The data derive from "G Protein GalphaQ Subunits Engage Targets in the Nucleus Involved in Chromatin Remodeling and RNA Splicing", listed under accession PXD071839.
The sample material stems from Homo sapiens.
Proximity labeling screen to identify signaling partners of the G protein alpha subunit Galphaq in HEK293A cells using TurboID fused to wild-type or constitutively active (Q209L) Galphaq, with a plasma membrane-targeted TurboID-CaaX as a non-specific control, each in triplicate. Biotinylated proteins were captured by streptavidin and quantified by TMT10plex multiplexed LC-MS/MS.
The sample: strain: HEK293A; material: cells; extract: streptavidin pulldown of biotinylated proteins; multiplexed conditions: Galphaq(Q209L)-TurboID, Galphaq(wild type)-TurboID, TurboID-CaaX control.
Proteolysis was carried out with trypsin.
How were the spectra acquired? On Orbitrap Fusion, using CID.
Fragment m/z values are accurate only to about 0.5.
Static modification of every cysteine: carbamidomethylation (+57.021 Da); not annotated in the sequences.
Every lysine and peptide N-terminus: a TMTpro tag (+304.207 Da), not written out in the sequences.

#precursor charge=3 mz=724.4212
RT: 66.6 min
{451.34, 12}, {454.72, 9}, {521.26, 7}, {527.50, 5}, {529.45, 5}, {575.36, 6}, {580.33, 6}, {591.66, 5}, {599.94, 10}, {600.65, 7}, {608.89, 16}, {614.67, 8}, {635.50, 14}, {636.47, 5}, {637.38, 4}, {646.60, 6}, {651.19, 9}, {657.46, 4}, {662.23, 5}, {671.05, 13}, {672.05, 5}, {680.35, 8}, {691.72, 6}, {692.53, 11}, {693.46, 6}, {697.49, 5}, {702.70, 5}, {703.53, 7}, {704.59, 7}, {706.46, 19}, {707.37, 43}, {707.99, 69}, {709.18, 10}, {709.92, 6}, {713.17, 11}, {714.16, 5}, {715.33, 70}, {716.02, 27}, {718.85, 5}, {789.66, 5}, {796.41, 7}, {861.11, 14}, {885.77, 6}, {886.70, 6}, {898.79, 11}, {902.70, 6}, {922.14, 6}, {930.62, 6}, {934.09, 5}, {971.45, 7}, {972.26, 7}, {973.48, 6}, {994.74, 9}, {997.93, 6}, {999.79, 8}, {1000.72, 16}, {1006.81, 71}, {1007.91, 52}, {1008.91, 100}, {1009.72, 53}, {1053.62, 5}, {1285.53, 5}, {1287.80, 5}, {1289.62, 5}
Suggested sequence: AAQQQAAGKEEK 90%
Mods: only the fixed ones | Elemental formula: C75[13C]21H162N20[15N]6O29 | Theoretical neutral mass: 2170.2528 Da | Error: -5.1 ppm | Intensity explained: 11% | Backbone bonds with an ion: 8 of 11 | Protein's organism: Homo sapiens | Neutral mass: 2170.242 Da | Order taken from the database: A2-Q3, G8-E10
Fragment ions: y1 at 451.34; y2 at 580.33; y5^2 at 599.94; y6^2 at 635.50; y7^2 at 671.05; y11^2 at 898.79; b3 at 575.36; b4 at 703.53; b10^2 at 796.41; b11^2 at 861.11